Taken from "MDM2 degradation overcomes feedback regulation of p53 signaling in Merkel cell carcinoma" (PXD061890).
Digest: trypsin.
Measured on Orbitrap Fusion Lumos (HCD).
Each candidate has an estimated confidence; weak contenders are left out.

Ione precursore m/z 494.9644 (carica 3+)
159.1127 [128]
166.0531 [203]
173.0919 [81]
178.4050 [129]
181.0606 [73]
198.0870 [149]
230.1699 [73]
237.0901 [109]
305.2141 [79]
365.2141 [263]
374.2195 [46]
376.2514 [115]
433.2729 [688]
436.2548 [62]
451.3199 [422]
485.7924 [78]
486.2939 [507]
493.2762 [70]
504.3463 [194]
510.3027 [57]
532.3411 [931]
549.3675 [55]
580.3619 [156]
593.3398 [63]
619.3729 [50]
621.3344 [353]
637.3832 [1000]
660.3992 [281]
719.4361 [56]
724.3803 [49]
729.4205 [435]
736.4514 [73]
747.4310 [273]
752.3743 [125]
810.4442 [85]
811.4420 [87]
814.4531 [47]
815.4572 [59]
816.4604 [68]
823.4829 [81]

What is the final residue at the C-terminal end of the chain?
Lysine (K)

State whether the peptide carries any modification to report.
Yes. Modification entry: a TMTpro tag on the N-terminus and a TMTpro tag on K9.

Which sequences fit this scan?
{"[TMTpro]-AGVQSVGEK[TMTpro]": 0.99}

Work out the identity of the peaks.
tag ion = 305.2141; b1 = 376.2514; b2 = 433.2729; y1 = 451.3199; a3 = 504.3463; b3 = 532.3411; y2 = 580.3619; y3-H2O = 619.3729; y3 = 637.3832; b4 = 660.3992; a5 = 719.4361; b5-H2O = 729.4205; y4 = 736.4514; b5 = 747.4310; y5 = 823.4829

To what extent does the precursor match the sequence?
Calculated m/z: 494.9639; error: +1.0 ppm.